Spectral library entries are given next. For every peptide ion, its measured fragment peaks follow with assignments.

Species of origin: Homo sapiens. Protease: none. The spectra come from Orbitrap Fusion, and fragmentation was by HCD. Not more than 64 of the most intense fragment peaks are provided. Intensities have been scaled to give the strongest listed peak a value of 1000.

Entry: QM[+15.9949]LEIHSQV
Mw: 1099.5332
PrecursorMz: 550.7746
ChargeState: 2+
mz: [84.044, 84.081, 86.096, 101.071, 110.071, 118.086, 129.102, 132.102, 167.082, 195.077, 195.113, 199.181, 216.098, 222.124, 225.098, 227.176, 228.135, 229.119, 239.151, 240.135, 242.150, 243.134, 251.151, 258.145, 259.075, 260.197, 351.167, 355.235, 369.177, 372.159, 386.204, 389.240, 428.246, 437.256, 468.246, 470.236, 483.230, 484.791, 486.257, 493.797, 494.299, 500.218, 501.202, 541.327, 541.770, 542.325, 559.345, 583.321, 597.293, 612.372, 613.301, 617.352, 711.440, 712.363, 725.391, 742.410, 745.445, 825.447, 840.481, 855.492, 856.486, 873.504, 966.436, 986.586]
RelativeIntensity: [177, 412, 1000, 193, 241, 39, 648, 49, 115, 168, 39, 413, 50, 43, 48, 119, 39, 62, 96, 262, 46, 37, 50, 41, 168, 151, 75, 53, 51, 70, 48, 36, 172, 47, 48, 75, 37, 39, 39, 148, 165, 56, 52, 55, 473, 76, 38, 76, 37, 59, 51, 46, 43, 55, 37, 73, 101, 81, 85, 70, 105, 123, 44, 47]
ion: ["imm E-H2O", null, "imm L/I", "a1", "imm H", "y1", null, null, null, null, null, null, null, null, null, null, "y2-H2O", "y2-NH3", null, null, null, null, null, null, "b2-NH3", null, null, null, null, "b3-NH3", null, null, null, null, null, "y4", "b8-H2O++", null, null, null, null, "b4-H2O", "b4-NH3", null, "prec-H2O++", null, null, "y5", null, null, "b5-H2O", null, null, "y6", null, null, null, "y7", null, null, null, null, "b8-NH3", null]
Certainty: very strong, 99%

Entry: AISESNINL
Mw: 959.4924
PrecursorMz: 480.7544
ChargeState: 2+
mz: [86.096, 87.055, 90.055, 102.055, 118.086, 129.102, 132.102, 136.076, 157.134, 166.086, 175.108, 183.113, 185.129, 187.108, 189.087, 199.072, 200.140, 202.082, 212.092, 217.082, 228.135, 229.119, 246.145, 270.145, 272.161, 286.104, 304.114, 315.167, 358.185, 359.229, 383.193, 400.147, 401.204, 415.207, 415.702, 418.157, 422.740, 471.748, 472.242, 486.220, 503.246, 513.231, 514.216, 531.242, 582.373, 584.268, 585.257, 602.279, 628.258, 645.284, 646.371, 674.366, 695.457, 697.351, 698.338, 715.362, 758.368, 759.354, 776.378, 787.449, 812.380, 829.405, 830.393, 844.470]
RelativeIntensity: [1000, 126, 23, 29, 43, 47, 185, 28, 609, 32, 90, 37, 288, 35, 61, 24, 48, 75, 57, 123, 66, 94, 184, 27, 35, 40, 38, 31, 26, 24, 35, 51, 36, 34, 30, 48, 25, 23, 58, 25, 31, 29, 27, 106, 34, 68, 25, 112, 23, 29, 28, 96, 25, 33, 37, 136, 22, 61, 164, 114, 37, 99, 117, 46]
ion: ["imm L/I", "imm N", null, "imm E", null, null, "y1", null, "a2", null, null, null, "b2", null, "int(SE-CO)", "int(SE-H2O)", null, "int(SN)", null, "int(SE)", "y2-H2O", "y2-NH3", "y2", null, "b3", "int(SES-H2O)", "int(SES)", "int(SNI)", null, "y3", "b4-H2O", null, "b4", null, null, "int(SESN)", null, "prec-H2O++", "prec-NH3++", null, null, null, null, null, null, "b6-H2O", "b6-NH3", "b6", null, null, null, null, null, "b7-H2O", "b7-NH3", "b7", "y7-H2O", "y7-NH3", "y7", null, "b8-NH3", "b8", null, null]
Certainty: very strong, 99%